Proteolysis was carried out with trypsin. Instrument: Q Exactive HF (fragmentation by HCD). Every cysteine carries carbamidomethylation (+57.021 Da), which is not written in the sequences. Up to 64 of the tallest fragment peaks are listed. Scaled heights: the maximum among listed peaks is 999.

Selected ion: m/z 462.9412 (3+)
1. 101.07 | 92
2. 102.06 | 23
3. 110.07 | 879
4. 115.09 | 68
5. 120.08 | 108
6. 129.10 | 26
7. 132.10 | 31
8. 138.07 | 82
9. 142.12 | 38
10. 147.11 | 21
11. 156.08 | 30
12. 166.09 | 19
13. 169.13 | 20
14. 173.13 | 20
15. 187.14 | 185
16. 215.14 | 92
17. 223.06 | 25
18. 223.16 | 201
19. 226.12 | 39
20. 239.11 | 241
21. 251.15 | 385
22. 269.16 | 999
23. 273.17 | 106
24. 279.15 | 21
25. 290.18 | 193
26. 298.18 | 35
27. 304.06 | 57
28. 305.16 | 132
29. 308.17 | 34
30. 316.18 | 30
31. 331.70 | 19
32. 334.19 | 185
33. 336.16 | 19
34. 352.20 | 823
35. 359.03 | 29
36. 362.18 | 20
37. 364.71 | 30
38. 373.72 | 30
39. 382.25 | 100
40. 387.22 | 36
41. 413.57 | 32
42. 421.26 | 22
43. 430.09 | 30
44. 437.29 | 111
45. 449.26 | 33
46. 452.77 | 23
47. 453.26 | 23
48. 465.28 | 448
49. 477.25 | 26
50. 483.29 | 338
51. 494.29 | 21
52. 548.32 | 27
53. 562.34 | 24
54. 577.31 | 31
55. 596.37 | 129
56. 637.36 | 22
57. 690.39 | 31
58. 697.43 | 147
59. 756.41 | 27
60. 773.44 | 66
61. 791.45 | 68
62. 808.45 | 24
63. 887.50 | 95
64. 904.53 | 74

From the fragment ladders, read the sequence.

The precursor ion at m/z 462.9412 carries charge 3+, so its neutral mass is 1385.802 Da.

y-ion series, C-terminus onward, starting at 19.018 (water plus a proton):
y1 132.10: +113.08 = L/I
y2 269.16: +137.06 = H
y3 382.25: +113.09 = L/I
y4 483.29: +101.04 = T
y5 596.37: +113.08 = L/I
y6 697.43: +101.06 = T
What remains between the final y ion and the whole peptide (MH+)? 689.38 = an unread stretch

b ions: N-terminus first, starting mass one proton (1.007):
b2 215.14: +214.13 = perhaps L/I + T (order unknown)
b3 352.20: +137.06 = H
b4 465.28: +113.08 = L/I
b5 562.34: +97.06 = P
b6 690.39: +128.05 = Q
b7 791.45: +101.06 = T
b8 904.53: +113.08 = L/I

These singly charged ions give only part of the sequence: [214.13]HLPQTLTLHL. I and L are not distinguished.

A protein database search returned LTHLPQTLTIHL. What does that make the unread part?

The gap of 214.13 is LT, calculated 214.132.
Peptide mass: 1385.803 Da (calculated).

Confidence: 99%
Fragment assignments:
m/z 132.10: y1
m/z 269.16: y2
m/z 382.25: y3
m/z 483.29: y4
m/z 596.37: y5
m/z 697.43: y6
m/z 637.36: y11 2+
m/z 215.14: b2
m/z 352.20: b3
m/z 465.28: b4
m/z 562.34: b5
m/z 690.39: b6
m/z 791.45: b7
m/z 904.53: b8
m/z 452.77: b8 2+
m/z 251.15: y2-H2O
m/z 808.45: y7-NH3
m/z 453.26: y8-NH3 2+
m/z 334.19: b3-H2O
m/z 773.44: b7-H2O
m/z 387.22: b7-H2O 2+
m/z 887.50: b8-NH3
m/z 187.14: a2
m/z 437.29: a4
m/z 226.12: int PQ
m/z 239.11: int TH
m/z 101.07: imm. Q
m/z 110.07: imm. H